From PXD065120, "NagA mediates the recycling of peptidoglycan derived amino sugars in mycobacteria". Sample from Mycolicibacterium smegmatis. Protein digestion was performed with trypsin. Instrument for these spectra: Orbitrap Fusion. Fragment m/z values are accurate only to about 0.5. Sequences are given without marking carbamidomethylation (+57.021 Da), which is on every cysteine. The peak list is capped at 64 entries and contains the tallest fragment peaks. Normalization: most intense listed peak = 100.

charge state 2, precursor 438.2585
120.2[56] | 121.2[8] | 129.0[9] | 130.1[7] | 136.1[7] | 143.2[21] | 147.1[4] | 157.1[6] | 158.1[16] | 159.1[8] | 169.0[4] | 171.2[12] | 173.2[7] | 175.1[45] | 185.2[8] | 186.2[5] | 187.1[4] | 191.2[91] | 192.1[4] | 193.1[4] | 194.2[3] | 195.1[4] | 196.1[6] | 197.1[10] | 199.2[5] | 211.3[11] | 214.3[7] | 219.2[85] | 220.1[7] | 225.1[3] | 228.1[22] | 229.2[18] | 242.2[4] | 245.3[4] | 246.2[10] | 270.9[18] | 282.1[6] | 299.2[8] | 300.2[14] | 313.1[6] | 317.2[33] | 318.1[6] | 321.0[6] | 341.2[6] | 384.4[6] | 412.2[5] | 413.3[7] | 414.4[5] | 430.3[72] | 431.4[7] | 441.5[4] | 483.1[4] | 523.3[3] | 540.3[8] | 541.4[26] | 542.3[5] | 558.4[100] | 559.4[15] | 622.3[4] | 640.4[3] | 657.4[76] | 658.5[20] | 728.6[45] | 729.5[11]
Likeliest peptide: FAVQLAAR
Confidence in the match: confident, 99%
Mods: none
Molecular formula: C40H66N12O10
From protein: Putative oxydoreductase (MSMEG4539, A4ZHT4)
Location: 149-156
Neutral mass: 874.502 Da
Order not fixed by the main ion series: none
Peak annotations: 157.1 y1-18 | 158.1 y1-17 | 175.1 y1 | 191.2 a2 | 219.2 b2 | 228.1 y2-18 | 246.2 y2 | 299.2 y3-18 | 300.2 b3-18 or y3-17 | 317.2 y3 | 413.3 y4-17 | 430.3 y4 | 431.4 y4 iso1 | 540.3 y5-18 | 541.4 b5-18 or y5-17 | 558.4 y5 | 559.4 b5 | 640.4 y6-17 | 657.4 y6 | 658.5 y6 iso1 | 728.6 y7 | 729.5 y7 iso1